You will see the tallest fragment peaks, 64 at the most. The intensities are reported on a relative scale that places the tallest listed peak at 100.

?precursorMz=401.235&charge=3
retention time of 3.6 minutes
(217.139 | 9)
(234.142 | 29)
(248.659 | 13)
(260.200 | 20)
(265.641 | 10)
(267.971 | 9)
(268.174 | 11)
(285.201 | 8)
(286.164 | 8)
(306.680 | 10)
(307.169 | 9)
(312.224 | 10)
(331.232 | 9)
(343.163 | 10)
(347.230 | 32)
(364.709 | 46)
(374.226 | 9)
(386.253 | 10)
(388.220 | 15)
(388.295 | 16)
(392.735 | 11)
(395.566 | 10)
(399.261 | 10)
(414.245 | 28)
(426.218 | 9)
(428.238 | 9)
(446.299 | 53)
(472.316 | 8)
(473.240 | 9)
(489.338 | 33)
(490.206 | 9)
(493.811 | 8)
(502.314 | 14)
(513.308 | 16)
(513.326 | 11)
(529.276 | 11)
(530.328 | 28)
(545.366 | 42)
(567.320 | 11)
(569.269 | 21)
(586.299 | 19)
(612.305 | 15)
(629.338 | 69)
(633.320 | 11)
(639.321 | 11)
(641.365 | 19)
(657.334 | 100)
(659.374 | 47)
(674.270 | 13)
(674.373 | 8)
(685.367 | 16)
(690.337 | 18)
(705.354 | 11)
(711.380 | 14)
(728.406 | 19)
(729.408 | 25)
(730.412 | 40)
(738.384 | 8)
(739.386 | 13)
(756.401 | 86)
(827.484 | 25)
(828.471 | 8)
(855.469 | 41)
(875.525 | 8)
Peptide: RKEDGAVVISK
Probability: 99%
Other contenders: none found
Monoisotopic mass: 1200.6826 Da | Cleavages seen: 8 of 10
Peaks accounted for: 657.334 is b6, 756.401 is b7, 629.338 is a6, 446.299 is y4, 545.366 is y5, 855.469 is b8, 347.230 is y3, 234.142 is y2, 414.245 is b3, 569.269 is b5-17, 728.406 is a7, 586.299 is b5, 739.386 is b7-17, 639.321 is b6-18, 529.276 is b4, 268.174 is b2-17, 343.163 is int DGAV, 386.253 is a3, 399.261 is int VVIS, 395.566 is precursor-17^3+, 428.238 is b8^2+, 285.201 is b2, 738.384 is b7-18

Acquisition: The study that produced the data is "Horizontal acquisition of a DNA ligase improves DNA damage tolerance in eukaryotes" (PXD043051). The sample material stems from Adineta vaga. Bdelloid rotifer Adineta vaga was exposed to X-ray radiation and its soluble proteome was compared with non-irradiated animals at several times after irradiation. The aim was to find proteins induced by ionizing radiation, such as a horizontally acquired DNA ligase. Experimental condition: material: whole animal soluble protein extract. For digestion, trypsin was used. Data acquired on timsTOF Pro.